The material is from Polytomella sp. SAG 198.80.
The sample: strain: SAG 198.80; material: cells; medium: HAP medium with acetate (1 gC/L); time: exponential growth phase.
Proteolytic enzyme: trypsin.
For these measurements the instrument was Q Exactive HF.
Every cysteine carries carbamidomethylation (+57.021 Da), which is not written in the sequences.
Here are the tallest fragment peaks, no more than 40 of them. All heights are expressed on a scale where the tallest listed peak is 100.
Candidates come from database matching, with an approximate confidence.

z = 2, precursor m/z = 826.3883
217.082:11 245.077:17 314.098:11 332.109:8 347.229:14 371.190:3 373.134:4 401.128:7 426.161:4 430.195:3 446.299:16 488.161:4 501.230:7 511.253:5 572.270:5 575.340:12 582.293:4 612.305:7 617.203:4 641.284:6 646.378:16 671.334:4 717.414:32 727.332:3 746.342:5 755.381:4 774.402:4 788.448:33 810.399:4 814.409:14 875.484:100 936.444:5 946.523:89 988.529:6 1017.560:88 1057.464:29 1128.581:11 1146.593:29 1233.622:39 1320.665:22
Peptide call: DESSSEAASAAAEVSLK
How sure: 99%
Lower-ranked matches: none close
Mods: none; Elemental formula: C66H110N18O31; Error: +2.2 ppm; Intensity explained: 82%; Cleavages seen: 13 of 16; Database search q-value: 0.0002; Precursor neutral mass: 1650.762 Da; Stretches of unproven order: D1-E2, S15-K17
Fragment matches:
217.082 11 a2
245.077 17 b2
314.098 11 b3-H2O
332.109 8 b3
347.229 14 y3
371.190 3 internal AAEV
373.134 4 n/a
401.128 7 b4-H2O
426.161 4 n/a
430.195 3 n/a
446.299 16 y4
488.161 4 b5-H2O
501.230 7 n/a
511.253 5 n/a
572.270 5 n/a
575.340 12 y5
582.293 4 n/a
612.305 7 n/a
617.203 4 b6-H2O
641.284 6 n/a
646.378 16 y6
671.334 4 n/a
717.414 32 y7
727.332 3 n/a
746.342 5 n/a
755.381 4 n/a
774.402 4 n/a
788.448 33 y8
810.399 4 n/a
814.409 14 n/a
875.484 100 y9
936.444 5 n/a
946.523 89 y10
988.529 6 n/a
1017.560 88 y11
1057.464 29 n/a
1128.581 11 y12-H2O
1146.593 29 y12
1233.622 39 y13
1320.665 22 y14